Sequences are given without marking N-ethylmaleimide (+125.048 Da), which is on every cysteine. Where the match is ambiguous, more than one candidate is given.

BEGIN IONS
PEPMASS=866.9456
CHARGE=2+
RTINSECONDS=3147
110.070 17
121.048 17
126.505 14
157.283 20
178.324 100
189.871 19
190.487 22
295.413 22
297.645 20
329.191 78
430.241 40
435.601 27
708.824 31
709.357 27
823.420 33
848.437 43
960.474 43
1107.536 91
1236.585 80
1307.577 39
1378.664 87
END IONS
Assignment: ILQAAEFQSSEVTPGR 0.90
Modifications: none
Chemical formula: C75H121N21O26
Error: -1.5 ppm
Explained intensity: 48%
Observed mass: 1731.877 Da
Peak labels:
1107.536	y10+
1378.664	y13+
1236.585	y11+
329.191	y3+
960.474	y9+
430.241	y4+

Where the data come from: The study's record names Yarrowia lipolytica and Rhodotorula toruloides. Digestion was done with trypsin. Spectra were acquired by HCD fragmentation.